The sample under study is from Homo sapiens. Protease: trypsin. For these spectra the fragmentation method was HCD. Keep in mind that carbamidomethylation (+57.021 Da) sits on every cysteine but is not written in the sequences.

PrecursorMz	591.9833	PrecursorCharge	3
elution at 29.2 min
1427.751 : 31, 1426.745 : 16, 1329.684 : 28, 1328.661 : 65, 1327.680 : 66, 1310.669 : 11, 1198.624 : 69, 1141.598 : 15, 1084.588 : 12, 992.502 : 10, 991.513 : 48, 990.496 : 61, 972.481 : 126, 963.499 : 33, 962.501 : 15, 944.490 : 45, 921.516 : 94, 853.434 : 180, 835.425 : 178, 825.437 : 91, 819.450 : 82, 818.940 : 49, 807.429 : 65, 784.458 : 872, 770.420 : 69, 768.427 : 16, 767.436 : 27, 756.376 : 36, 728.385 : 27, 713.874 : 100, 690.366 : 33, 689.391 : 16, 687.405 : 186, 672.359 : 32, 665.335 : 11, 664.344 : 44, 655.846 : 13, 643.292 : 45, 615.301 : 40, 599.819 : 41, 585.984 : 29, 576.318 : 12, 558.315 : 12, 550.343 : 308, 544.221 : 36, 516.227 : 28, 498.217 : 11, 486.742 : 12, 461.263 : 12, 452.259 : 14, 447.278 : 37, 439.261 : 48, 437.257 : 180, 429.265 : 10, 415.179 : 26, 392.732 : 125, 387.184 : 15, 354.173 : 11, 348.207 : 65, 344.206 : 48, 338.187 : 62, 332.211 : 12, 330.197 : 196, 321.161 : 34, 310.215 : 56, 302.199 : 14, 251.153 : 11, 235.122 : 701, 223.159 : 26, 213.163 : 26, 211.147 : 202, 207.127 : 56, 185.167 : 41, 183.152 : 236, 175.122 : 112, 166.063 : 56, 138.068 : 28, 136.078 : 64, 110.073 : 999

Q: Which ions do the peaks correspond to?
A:
- y1 +R, 175.122
- y2 +Y, 338.187
- y3 +V, 437.257
- y4 +I, 550.343
- y5 +H, 687.405
- y5++, 344.206
- y6 +P, 784.458
- y6++, 392.732
- y7 +H, 921.516
- y7++, 461.263
- y8 +Y, 1084.588
- y9 +G, 1141.598
- y10 +G, 1198.624
- y10++, 599.819
- y11 +E, 1327.680
- y11++, 664.344
- y12 +V, 1426.745
- y12++, 713.874
- y13++ +L, 770.420
- y14++ +P, 818.940
- b2 +HP, 235.122
- b3 +L, 348.207
- b4 +V, 447.278
- b5 +E, 576.318
- b7 +GG, 690.366
- b8 +Y, 853.434
- b9 +H, 990.496
- y2-NH3, 321.161
- y6-NH3, 767.436
- b3-H2O, 330.197
- b4-H2O, 429.265
- b5-H2O, 558.315
- b7-H2O, 672.359
- b8-H2O, 835.425
- b9-H2O, 972.481
- b9-H2O++, 486.742
- a2, 207.127
- a8, 825.437
- a9, 962.501
- p-H2O+++, 585.984
- internal PL-CO, 183.152
- internal LV-CO, 185.167
- internal PL, 211.147
- internal LV, 213.163
- internal HI-CO, 223.159
- internal HI, 251.153
- internal PLV, 310.215
- internal GGYH, 415.179
- internal PLVE, 439.261
- immonium H, 110.073
- immonium Y, 136.078

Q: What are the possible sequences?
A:
  HPLVEGGYHPHIVYR (high)

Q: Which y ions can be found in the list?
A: y1, y2, y3, y4, y5, y6, y7, y8, y9, y10, y11, y12, y13 and y14.

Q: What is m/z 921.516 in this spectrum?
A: For m/z 921.516, the assignment is y7: the last 7 residues (HPHIVYR), charge 1+.